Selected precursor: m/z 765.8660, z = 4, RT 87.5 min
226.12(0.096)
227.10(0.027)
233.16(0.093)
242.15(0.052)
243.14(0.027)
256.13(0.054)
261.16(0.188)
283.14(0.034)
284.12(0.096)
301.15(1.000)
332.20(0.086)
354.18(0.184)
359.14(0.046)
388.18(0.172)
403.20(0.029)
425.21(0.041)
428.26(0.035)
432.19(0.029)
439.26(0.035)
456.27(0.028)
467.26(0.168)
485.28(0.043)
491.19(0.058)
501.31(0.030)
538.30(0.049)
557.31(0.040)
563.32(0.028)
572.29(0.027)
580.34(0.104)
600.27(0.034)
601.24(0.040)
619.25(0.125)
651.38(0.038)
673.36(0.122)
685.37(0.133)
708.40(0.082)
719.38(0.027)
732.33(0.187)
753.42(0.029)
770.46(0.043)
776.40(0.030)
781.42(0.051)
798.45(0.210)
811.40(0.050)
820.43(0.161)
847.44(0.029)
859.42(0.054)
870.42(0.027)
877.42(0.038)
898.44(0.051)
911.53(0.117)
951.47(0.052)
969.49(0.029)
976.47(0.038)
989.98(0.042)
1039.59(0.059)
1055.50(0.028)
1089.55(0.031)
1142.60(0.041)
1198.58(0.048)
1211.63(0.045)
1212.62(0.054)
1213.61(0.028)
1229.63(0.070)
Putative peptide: SADVEKLADELHM(ox)PSLPEMMFGDNVLR
Reliability: 50%
Alternative assignments: SADVEKLADELHMPSLPEM(ox)MFGDNVLR (5%)
The doubt is over which residue is modified.
Precursor neutral mass: 3059.435 Da
Annotated peaks for the first candidate: 501.31 is y4, 673.36 is y6, 820.43 is y7, 951.47 is y8, 989.98 is b18++, 1055.50 is b19++
Further peaks fit a co-eluting peptide: LFAPQQILQCSPAN/2 at m/z 765.39, with 261.16 is b2, 301.15 is y3, 332.20 is b3, 388.18 is y4, 491.19 is y5, 557.31 is b5, 619.25 is y6, 685.37 is b6, 732.33 is y7, 798.45 is b7, 911.53 is b8, 1039.59 is b9, 1142.60 is b10, 1229.63 is b11

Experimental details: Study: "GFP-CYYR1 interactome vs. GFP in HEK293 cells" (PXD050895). Organism: Homo sapiens. The sample: strain: HEK293; material: cell lysate; extract: GFP-Trap affinity pull-down. The digesting enzyme was trypsin. Instrument: Q Exactive HF-X (fragmentation by HCD).